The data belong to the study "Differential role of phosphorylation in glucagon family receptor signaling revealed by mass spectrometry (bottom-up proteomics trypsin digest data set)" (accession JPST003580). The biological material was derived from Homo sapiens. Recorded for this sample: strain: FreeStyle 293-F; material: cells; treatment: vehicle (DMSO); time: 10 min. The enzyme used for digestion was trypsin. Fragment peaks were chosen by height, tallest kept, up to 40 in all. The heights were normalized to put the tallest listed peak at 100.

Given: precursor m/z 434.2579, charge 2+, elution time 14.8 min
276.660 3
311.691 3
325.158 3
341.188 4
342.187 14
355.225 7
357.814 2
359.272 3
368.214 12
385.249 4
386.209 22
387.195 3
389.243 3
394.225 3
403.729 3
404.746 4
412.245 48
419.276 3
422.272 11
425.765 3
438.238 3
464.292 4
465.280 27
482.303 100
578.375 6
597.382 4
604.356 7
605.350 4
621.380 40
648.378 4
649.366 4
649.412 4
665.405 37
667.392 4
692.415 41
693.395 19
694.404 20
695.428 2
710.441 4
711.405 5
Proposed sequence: [Carbamidomethyl]-TARPPLR, tentative
Peak assignments: 355.225: y6(2+), 385.249: y3, 386.209: b3, 464.292: y4-H2O, 465.280: y4-NH3, 482.303: y4, 621.380: y5-NH3, 665.405: a6, 692.415: y6-NH3, 693.395: b6